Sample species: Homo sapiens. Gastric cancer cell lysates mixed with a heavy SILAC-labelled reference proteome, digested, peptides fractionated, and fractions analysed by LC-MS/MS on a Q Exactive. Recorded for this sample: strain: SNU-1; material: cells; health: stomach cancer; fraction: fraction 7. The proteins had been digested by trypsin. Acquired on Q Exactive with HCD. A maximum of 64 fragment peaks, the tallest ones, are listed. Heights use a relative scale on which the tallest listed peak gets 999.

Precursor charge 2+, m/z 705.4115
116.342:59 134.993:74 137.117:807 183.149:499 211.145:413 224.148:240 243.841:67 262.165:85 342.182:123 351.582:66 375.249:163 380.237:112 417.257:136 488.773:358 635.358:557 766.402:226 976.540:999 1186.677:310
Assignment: SK(+8)PIPIMPASPQK(+8) (confidence 0.90)
PTMs: a heavy SILAC label on K2 and a heavy SILAC label on K13
Calculated monoisotopic mass: 1408.8083 Da
Precursor error: +0.1 ppm
Explained intensity: 90%
Bond coverage: 5 of 12
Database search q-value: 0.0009
Organism: Homo sapiens
Observed mass: 1408.808 Da
Residues whose order the peaks leave open: S1-K2, P3-I4, P5-I6, P8-S10, P11-K13
Peak annotations:
116.342 59 ?
134.993 74 ?
137.117 807 y(1)-H2O
183.149 499 internal-PI-CO
211.145 413 internal-PI
224.148 240 b(2)
243.841 67 ?
262.165 85 ?
342.182 123 internal-PIM
351.582 66 ?
375.249 163 ?
380.237 112 y(3)
417.257 136 b(4)-NH3
488.773 358 y(9)^2
635.358 557 y(6)
766.402 226 y(7)
976.540 999 y(9)
1186.677 310 y(11)